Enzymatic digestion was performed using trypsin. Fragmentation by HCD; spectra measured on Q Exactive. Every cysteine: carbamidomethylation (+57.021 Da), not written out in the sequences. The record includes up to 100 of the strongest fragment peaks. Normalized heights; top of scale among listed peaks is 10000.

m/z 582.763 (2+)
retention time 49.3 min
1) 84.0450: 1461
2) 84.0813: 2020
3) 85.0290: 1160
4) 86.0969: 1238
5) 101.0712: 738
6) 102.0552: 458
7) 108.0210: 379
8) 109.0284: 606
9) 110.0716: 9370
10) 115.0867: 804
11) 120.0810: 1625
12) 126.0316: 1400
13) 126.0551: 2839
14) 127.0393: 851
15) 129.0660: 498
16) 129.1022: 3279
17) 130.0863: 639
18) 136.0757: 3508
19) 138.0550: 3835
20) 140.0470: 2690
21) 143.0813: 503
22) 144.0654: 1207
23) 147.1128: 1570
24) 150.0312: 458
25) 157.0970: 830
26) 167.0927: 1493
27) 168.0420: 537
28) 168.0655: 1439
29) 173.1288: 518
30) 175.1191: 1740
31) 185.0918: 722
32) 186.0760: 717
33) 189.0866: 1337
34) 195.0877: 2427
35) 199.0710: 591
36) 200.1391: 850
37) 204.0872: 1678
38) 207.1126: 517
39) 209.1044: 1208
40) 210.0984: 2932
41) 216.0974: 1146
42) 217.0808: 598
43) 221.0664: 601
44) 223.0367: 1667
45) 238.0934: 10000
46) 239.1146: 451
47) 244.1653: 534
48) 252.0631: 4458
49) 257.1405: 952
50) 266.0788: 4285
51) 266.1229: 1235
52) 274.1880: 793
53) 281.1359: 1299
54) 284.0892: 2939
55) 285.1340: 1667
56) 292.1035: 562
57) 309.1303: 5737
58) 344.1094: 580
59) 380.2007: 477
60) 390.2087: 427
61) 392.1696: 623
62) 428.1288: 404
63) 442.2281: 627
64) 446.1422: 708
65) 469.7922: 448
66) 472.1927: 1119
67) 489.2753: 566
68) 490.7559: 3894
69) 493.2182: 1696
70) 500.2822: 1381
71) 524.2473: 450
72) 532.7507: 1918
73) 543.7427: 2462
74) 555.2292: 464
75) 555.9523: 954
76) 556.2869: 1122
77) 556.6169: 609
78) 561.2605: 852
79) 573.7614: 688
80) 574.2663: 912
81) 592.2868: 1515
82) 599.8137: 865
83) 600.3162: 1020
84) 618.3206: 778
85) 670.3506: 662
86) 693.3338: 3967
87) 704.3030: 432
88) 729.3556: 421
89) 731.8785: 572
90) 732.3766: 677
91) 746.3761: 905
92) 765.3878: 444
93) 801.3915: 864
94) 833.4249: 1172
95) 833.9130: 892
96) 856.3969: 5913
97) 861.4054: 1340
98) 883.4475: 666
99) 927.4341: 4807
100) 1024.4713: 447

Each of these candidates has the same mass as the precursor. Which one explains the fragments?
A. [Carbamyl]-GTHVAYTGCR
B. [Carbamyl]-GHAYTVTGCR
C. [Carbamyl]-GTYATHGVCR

B, which is [Carbamyl]-GHAYTVTGCR.

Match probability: 90%
Annotated peaks: imm(H) 110.07 | imm(Y) 136.08 | y1 175.12 | a2 210.10 | b2 238.09 | a3 281.14 | b3 309.13 | y3 392.17 | b4 472.19 | y4 493.22 | y9^2+ 532.75 | b5-18 555.23 | parent-18^2+ 573.76 | parent-18^2+ isotope 574.27 | y5 592.29 | y6 693.33 | y7 856.40 | y8 927.43